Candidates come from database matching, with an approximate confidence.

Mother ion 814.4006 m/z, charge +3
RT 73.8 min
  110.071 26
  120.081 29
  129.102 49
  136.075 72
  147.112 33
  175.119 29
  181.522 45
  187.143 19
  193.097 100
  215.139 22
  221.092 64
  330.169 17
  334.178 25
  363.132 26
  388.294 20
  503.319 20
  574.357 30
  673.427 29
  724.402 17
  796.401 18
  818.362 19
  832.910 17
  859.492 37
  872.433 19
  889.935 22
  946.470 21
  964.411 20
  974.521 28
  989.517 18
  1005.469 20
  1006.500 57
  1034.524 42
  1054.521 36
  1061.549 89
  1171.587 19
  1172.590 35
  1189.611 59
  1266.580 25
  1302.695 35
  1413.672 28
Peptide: GYLTDLNSM(+15.99)QLQSDADVADIKK [near certain, 99%]
Chemical formula: C103H169N27O39S; Mass error: +0.3 ppm; Bonds covered: 15 of 21; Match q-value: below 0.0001; From protein: U5 snRNP-associated subunit, putative (TGME49_205220, S8F2L2); Measured neutral mass: 2440.180 Da
Identified fragments: y1-H2O (129.102) | immonium Y (136.075) | y1 (147.112) | internal-LT-CO (187.143) | a2 (193.097) | internal-LT (215.139) | b2 (221.092) | internal-LTD (330.169) | b3 (334.178) | internal-SM(+15.99)Q (363.132) | y3 (388.294) | y4 (503.319) | y5 (574.357) | y6 (673.427) | y15(2+) (832.910) | y8 (859.492) | y16(2+) (889.935) | y17(2+) (946.470) | y9 (974.521) | y19(2+) (1054.521) | y10 (1061.549) | y11-H2O (1171.587) | y11-NH3 (1172.590) | y11 (1189.611) | y12 (1302.695)

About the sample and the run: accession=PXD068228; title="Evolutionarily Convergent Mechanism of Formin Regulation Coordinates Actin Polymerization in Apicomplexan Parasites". This one is from Toxoplasma gondii ME49. The enzyme used for digestion was trypsin. Recorded on Orbitrap Eclipse.